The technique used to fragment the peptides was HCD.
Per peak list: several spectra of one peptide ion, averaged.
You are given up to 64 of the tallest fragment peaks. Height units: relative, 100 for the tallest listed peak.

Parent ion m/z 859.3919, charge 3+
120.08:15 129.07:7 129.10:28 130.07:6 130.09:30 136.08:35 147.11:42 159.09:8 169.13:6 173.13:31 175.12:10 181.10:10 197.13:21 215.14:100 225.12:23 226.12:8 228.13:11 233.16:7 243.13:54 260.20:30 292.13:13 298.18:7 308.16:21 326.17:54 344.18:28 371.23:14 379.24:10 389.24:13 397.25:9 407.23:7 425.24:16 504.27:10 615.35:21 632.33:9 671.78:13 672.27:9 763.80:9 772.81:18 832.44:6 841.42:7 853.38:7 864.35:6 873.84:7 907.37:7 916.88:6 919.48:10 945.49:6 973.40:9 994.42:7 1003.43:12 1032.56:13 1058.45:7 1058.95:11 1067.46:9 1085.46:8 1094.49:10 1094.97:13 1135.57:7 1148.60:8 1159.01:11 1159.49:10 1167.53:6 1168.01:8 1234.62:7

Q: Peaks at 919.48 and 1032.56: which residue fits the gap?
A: Measured gap 113.08 versus residue mass 113.08: a match to leucine or isoleucine (L/I).

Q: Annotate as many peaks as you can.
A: y_1-H2O (129.10); y_1-NH3 (130.09); y_1 (147.11); a_2 (215.14); b_2-H2O (225.12); internal VQ (228.13); b_2 (243.13); y_2 (260.20); b_3-H2O (326.17); b_3 (344.18); y_3-H2O (371.23); y_3 (389.24); b_4-H2O (425.24); y_4 (504.27); y_5 (632.33); y_7 (832.44); prec-H2O+++ (853.38); y_8 (919.48); y_19-H2O++ (994.42); y_19++ (1003.43); y_9 (1032.56); y_20-H2O++ (1058.45); y_20-NH3++ (1058.95); y_20++ (1067.46); y_22-NH3++ (1159.01); y_22++ (1167.53); y_11 (1234.62)

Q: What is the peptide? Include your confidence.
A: ELTVQASTGTNSDSDLSSIQDEIK plus a potassium ion in place of a proton (+37.956 Da), site not determined (secure, 99%)

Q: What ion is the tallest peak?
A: Identity of m/z 215.14: a_2 - the first 2 residues (EL), charge 1+, minus CO.

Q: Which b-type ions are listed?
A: b2 and b3.

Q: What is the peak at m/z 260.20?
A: Ion: y_2. m/z: 260.20. Corresponds to the last 2 residues (IK), charge 1+.